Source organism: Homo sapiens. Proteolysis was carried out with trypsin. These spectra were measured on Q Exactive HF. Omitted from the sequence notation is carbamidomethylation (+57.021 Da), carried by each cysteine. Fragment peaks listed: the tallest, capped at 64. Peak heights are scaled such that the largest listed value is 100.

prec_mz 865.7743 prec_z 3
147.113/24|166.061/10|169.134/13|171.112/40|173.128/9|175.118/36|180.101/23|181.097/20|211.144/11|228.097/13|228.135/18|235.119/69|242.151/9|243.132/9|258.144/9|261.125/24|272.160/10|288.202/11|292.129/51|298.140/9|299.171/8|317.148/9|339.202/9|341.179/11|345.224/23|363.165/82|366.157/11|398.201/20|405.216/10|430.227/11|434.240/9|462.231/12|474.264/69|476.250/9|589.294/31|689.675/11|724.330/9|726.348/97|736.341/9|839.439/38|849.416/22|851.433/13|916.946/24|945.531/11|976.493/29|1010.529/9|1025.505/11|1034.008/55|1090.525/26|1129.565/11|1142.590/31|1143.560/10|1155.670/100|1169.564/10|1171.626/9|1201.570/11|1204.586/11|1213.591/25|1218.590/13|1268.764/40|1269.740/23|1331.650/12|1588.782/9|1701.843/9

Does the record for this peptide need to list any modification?
No, nothing to report.

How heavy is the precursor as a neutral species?
It is 2594.301 Da, since (m/z − 1.00728) × 3 gives that value.

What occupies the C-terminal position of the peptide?
R = arginine.

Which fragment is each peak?
175.118: y1
288.202: y2
345.224: y3
474.264: y4
589.294: y5
726.348: y6
839.439: y7
976.493: y8
1090.525: y9
1218.590: y10
1588.782: y13
1701.843: y14
851.433: y14 2+
916.946: y15 2+
1034.008: y17 2+
171.112: b2
258.144: b3
1201.570: y10-NH3
1025.505: y17-NH3 2+
1204.586: y21-NH3 2+
341.179: b4-H2O
398.201: b5-H2O
211.144: LP internal
235.119: PH internal
243.132: EL internal
272.160: TGL internal
366.157: PHM internal
736.341: PHMIQE internal

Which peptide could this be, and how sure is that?
AVSTGLPHMIQELQNHIHDEGLR (confident)